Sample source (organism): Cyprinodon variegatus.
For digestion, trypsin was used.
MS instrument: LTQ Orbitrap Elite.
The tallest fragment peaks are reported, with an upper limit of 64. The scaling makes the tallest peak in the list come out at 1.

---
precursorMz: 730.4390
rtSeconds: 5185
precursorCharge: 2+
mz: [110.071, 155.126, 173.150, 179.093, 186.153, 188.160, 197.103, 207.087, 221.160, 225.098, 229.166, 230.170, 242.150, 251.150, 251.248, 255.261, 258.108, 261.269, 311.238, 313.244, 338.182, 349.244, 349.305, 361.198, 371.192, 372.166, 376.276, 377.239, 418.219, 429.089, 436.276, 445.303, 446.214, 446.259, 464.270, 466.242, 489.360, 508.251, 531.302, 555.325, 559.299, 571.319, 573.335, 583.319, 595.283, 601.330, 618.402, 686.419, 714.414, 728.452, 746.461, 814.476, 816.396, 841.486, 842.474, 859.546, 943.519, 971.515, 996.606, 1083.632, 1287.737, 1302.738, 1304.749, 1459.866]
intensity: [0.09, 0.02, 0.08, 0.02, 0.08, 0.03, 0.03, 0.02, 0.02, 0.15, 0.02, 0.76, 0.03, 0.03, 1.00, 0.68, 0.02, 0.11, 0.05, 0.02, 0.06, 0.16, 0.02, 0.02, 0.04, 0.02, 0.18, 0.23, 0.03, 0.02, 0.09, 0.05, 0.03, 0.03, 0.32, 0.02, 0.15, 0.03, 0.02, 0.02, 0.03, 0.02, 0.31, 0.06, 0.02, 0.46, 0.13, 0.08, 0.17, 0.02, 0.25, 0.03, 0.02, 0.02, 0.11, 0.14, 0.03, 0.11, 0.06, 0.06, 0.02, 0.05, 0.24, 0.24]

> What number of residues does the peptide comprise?
Residues: 8.

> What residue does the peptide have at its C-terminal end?
It is lysine (K).

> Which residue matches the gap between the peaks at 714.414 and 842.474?
The peaks are 128.060 apart, matching glutamine (Q) with residue mass 128.059.

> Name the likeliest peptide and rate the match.
  (tmt)-FSHIQELK(tmt) 99%

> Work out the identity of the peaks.
110.071 is H immonium; 197.103 is int SH-CO; 207.087 is int SH-H2O; 225.098 is int SH; 230.170 is intact tag; 242.150 is int IQ; 251.150 is int HI; 258.108 is int QE; 338.182 is int SHI; 349.244 is a1; 371.192 is int IQE; 376.276 is y1; 377.239 is b1; 436.276 is a2; 446.259 is b2-H2O; 464.270 is b2; 466.242 is int SHIQ; 489.360 is y2; 508.251 is int HIQE; 573.335 is a3; 583.319 is b3-H2O; 601.330 is b3; 618.402 is y3; 686.419 is a4; 714.414 is b4; 728.452 is y4-H2O; 746.461 is y4; 814.476 is a5; 842.474 is b5; 859.546 is y5; 943.519 is a6; 971.515 is b6; 996.606 is y6; 1083.632 is y7; 1459.866 is parent

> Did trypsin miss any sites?
Count: 0.

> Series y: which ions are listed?
y1, y2, y3, y4, y5, y6 and y7.